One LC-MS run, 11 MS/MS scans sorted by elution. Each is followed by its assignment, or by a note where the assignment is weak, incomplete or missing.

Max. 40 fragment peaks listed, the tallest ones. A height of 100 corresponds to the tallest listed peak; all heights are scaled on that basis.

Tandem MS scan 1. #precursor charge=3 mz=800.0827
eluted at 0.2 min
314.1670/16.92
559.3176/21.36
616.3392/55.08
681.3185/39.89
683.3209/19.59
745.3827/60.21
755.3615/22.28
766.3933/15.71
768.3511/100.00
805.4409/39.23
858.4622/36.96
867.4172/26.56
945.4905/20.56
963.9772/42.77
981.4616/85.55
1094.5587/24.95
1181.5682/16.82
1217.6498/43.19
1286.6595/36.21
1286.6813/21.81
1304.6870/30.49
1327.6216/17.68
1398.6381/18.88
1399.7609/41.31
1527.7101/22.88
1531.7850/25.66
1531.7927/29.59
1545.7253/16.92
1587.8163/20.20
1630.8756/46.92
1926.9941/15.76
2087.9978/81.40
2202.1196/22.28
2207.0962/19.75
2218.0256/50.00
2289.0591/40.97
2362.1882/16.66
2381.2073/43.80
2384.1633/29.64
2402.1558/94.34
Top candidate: KIDTFTVNGQLSINVSGTGFDGK
Est. probability: 0.90
Cleavages seen: 7 of 22
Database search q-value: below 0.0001
Annotated peaks: 681.3185 = y7, 768.3511 = y8, 805.4409 = b7, 867.4172 = y9, 981.4616 = y10, 1181.5682 = y12, 1217.6498 = b11, 1286.6813 = b12-H2O, 1304.6870 = b12, 1399.7609 = b13-H2O, 1531.7927 = b14, 1630.8756 = b15

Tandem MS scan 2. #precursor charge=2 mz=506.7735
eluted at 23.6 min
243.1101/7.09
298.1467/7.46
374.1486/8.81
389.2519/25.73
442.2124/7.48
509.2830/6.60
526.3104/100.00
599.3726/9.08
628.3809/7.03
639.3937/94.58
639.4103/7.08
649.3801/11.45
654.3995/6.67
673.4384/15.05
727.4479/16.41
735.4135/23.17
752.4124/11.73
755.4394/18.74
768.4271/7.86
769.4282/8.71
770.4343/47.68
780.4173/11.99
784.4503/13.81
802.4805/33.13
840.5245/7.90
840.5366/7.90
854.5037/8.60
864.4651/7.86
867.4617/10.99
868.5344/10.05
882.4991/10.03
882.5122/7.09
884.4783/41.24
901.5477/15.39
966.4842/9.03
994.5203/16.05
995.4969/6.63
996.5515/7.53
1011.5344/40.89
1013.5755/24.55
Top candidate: GANMLHTIR
Est. probability: 0.99
Cleavages seen: 5 of 8
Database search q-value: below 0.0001
Annotated peaks: 243.1101 = b3, 374.1486 = b4, 389.2519 = y3, 509.2830 = y4-NH3, 526.3104 = y4, 639.3937 = y5, 770.4343 = y6, 884.4783 = y7

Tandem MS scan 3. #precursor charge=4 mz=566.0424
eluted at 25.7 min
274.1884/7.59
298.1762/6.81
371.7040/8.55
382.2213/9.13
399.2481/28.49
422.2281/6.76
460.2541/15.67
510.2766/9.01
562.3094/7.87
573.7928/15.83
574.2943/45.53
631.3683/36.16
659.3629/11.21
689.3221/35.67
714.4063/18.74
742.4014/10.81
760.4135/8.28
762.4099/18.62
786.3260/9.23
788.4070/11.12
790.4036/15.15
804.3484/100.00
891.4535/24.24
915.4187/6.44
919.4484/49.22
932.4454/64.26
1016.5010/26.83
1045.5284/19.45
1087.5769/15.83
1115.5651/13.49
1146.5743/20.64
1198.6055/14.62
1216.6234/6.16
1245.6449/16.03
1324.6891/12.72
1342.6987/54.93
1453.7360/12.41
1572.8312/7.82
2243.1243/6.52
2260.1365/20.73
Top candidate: RGGKPYMEPVTLKDDNGEVR
Est. probability: 0.99
Cleavages seen: 13 of 19
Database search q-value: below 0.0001
From protein: 4-hydroxyphenylpyruvate dioxygenase (hppD, A0A3M7THX7)
Annotated peaks: 274.1884 = y2, 298.1762 = PVT internal, 382.2213 = b4-NH3, 399.2481 = b4, 460.2541 = y4, 573.7928 = y10^2+, 574.2943 = y5, 631.3683 = a6, 659.3629 = b6, 689.3221 = y6, 762.4099 = a7, 790.4036 = b7, 804.3484 = y7, 891.4535 = a8, 915.4187 = y8-NH3, 919.4484 = b8, 932.4454 = y8, 1016.5010 = b9, 1045.5284 = y9, 1087.5769 = a10, 1115.5651 = b10, 1146.5743 = y10, 1198.6055 = b11-H2O, 1216.6234 = b11, 1245.6449 = y11, 1324.6891 = y12-H2O, 1342.6987 = y12, 1453.7360 = y13-H2O, 1572.8312 = b14

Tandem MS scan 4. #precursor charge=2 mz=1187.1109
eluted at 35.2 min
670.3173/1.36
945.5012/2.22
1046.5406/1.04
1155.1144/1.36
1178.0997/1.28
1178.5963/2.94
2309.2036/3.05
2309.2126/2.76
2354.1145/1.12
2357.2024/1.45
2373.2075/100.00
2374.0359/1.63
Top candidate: ENAQNIIGM(+15.99)QLVTPQTSAEGKK
Est. probability: 0.60
Annotated peaks: 670.3173 = b6, 945.5012 = y9, 1046.5406 = y10, 1155.1144 = precursor-CH4SO^2+, 1178.0997 = precursor-H2O^2+, 1178.5963 = precursor-NH3^2+, 2373.2075 = precursor

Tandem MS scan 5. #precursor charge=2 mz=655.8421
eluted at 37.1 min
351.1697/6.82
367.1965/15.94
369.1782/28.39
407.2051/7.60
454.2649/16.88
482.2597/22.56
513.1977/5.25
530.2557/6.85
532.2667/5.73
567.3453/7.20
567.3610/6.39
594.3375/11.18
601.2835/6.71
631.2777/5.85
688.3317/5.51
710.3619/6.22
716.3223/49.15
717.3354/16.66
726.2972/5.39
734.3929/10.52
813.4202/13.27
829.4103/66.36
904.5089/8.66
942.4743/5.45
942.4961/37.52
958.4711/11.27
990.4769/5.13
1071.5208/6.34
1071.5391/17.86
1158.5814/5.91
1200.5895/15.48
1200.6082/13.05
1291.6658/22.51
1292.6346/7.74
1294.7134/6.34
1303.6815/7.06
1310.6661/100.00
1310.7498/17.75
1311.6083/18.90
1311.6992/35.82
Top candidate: (-17.03)-QKEIIDAYYGK
Est. probability: 0.99
Cleavages seen: 7 of 10
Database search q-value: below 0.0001
Annotated peaks: 351.1697 = b3-H2O, 367.1965 = y3, 369.1782 = b3, 454.2649 = a4, 482.2597 = b4, 513.1977 = DAYY internal, 530.2557 = y4, 710.3619 = b6, 716.3223 = y6, 829.4103 = y7, 942.4961 = y8, 1071.5391 = y9, 1310.6661 = precursor

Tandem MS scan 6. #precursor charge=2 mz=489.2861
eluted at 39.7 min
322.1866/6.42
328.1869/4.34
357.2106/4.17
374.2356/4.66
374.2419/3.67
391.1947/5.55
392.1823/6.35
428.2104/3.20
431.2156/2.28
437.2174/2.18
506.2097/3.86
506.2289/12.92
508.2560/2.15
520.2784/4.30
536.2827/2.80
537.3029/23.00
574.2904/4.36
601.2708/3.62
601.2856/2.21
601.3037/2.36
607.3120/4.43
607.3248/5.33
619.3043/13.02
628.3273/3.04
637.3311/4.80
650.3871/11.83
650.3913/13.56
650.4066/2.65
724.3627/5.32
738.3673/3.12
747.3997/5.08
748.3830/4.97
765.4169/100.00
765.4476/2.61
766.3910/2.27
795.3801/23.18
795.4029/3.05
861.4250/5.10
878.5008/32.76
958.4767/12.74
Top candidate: VIDLYNLK
Est. probability: 0.99
Cleavages seen: 5 of 7
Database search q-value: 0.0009
Annotated peaks: 328.1869 = b3, 357.2106 = y3-NH3, 374.2419 = y3, 392.1823 = DLY internal, 506.2289 = DLYN internal, 520.2784 = y4-NH3, 537.3029 = y4, 650.3871 = y5, 747.3997 = y6-H2O, 748.3830 = y6-NH3, 765.4169 = y6, 878.5008 = y7

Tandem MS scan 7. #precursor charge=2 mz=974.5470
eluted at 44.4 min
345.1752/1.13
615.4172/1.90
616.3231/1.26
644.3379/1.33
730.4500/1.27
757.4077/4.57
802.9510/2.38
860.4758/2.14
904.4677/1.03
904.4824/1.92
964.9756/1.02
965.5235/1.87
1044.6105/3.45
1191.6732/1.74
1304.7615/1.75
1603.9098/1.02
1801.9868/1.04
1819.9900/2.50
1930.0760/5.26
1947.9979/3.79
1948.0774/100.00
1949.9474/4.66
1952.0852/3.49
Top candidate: TKDGELLFSNIDLNLKK
Est. probability: 0.90
Cleavages seen: 7 of 16
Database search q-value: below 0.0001
From protein: Probable ATP-binding protein YbiT (D1631_01175, A0A3M7LGC0)
Annotated peaks: 345.1752 = b3, 615.4172 = y5, 730.4500 = y6, 757.4077 = b7, 904.4824 = b8, 965.5235 = precursor-H2O^2+, 1044.6105 = y9, 1191.6732 = y10, 1304.7615 = y11, 1603.9098 = y14, 1801.9868 = b16, 1948.0774 = precursor

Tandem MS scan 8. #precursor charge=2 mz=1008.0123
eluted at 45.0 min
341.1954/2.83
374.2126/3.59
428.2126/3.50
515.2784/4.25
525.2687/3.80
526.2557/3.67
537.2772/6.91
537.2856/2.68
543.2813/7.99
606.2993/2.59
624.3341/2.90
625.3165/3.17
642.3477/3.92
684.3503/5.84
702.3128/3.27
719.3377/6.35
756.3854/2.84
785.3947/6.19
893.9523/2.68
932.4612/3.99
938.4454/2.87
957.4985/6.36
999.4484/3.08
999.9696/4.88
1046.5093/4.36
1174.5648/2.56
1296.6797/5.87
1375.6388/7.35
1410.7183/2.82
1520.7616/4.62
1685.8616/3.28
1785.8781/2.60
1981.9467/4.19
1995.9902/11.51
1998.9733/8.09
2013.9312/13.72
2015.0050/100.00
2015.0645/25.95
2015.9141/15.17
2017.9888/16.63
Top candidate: DLTFQNPEISSITIDGHK
Est. probability: 0.90
Cleavages seen: 6 of 17
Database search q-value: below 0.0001
Annotated peaks: 341.1954 = y3, 702.3128 = b6-NH3, 719.3377 = b6, 893.9523 = y16^2+, 957.4985 = y9, 1296.6797 = y12, 1410.7183 = y13, 1520.7616 = y14-H2O, 1685.8616 = y15, 2015.0050 = precursor
Likely co-fragmented peptide: TVDNLVNSQNFTFYAQR, 2+, precursor 1009.00. Ions: 374.2126 = y3, 537.2772 = y4, 543.2813 = b5, 642.3477 = b6, 684.3503 = y5, 756.3854 = b7, 785.3947 = y6, 932.4612 = y7, 1046.5093 = y8, 1174.5648 = y9, 1375.6388 = y11

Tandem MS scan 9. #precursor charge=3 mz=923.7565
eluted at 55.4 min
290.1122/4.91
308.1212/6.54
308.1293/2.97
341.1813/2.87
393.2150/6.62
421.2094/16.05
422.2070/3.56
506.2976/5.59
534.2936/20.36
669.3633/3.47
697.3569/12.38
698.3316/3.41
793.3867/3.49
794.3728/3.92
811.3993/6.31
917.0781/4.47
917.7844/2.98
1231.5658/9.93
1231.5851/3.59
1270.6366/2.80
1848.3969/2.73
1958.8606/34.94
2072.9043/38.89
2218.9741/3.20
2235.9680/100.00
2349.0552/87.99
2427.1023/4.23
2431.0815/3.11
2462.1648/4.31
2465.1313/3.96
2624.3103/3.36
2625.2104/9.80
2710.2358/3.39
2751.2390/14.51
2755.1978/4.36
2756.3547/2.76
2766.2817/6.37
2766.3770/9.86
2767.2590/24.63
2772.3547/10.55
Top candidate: GSYILYNPESFGHLATDFC(+57.02)EYASK
Est. probability: 0.90
Cleavages seen: 6 of 23
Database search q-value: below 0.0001
From protein: Uncharacterized protein (D1632_08805, A0A3M7LAD4)
Annotated peaks: 290.1122 = b3-H2O, 308.1212 = b3, 393.2150 = a4, 421.2094 = b4, 506.2976 = a5, 534.2936 = b5, 669.3633 = a6, 697.3569 = b6, 793.3867 = b7-H2O, 794.3728 = b7-NH3, 811.3993 = b7, 1231.5658 = y21^2+, 1958.8606 = y17, 2072.9043 = y18, 2235.9680 = y19, 2349.0552 = y20, 2625.2104 = y22

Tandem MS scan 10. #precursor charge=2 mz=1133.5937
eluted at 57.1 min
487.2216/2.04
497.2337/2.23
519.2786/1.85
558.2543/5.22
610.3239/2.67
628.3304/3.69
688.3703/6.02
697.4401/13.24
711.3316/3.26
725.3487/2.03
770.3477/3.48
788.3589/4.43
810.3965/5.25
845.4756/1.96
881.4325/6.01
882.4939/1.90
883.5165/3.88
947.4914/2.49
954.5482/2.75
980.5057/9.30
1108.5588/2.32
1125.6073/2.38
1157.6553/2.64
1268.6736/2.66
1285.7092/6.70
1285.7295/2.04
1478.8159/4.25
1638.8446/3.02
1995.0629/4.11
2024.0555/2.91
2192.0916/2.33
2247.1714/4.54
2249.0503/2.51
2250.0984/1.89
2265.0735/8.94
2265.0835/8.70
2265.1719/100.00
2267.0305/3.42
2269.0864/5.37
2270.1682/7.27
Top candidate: IEGNTIC(+57.02)PLGDAAAWPVAAAIR
Est. probability: 0.90
Cleavages seen: 7 of 21
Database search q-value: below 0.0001
From protein: NADH-quinone oxidoreductase subunit F (nuoF, A0A3M7TES4)
Annotated peaks: 497.2337 = b5-H2O, 610.3239 = b6-H2O, 628.3304 = b6, 697.4401 = y7, 770.3477 = b7-H2O, 788.3589 = b7, 883.5165 = y8, 954.5482 = y9, 1268.6736 = y13, 1478.8159 = y15, 1638.8446 = y16, 2024.0555 = y20

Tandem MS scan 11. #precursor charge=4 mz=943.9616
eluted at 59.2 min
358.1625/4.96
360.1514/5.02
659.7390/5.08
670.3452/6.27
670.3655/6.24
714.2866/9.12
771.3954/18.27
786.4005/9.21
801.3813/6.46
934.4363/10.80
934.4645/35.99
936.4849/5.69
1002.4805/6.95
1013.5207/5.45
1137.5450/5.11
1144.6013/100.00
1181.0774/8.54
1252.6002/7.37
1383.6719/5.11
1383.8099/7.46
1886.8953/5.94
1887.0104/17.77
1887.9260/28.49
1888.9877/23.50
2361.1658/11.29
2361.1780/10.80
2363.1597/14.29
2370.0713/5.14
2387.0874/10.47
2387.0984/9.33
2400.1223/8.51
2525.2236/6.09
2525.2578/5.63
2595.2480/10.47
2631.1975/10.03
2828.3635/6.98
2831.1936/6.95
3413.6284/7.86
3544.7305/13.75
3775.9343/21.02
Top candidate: VEMLNDLESFAYGM(+15.99)GLLKDEDLEPIYTSGHLEK
Est. probability: 0.90
Cleavages seen: 9 of 32
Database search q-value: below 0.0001
Annotated peaks: 358.1625 = DLE internal, 670.3452 = y6, 771.3954 = y7, 934.4645 = y8, 1144.6013 = y10, 1181.0774 = y21^2+, 1886.8953 = precursor^2+, 2361.1658 = y21, 2370.0713 = b21-NH3, 2387.0874 = b21, 2595.2480 = y23, 3413.6284 = y30, 3544.7305 = y31

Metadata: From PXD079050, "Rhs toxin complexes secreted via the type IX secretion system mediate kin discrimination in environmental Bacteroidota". Sample: Chryseobacterium nematophagum. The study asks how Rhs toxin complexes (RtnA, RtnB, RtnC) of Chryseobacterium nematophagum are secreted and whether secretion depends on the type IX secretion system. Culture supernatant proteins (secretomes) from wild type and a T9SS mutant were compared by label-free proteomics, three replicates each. The sample: material: culture supernatant (secreted proteins); time: overnight culture; extract: TCA precipitation. Cleaved with trypsin. Instrument: timsTOF HT.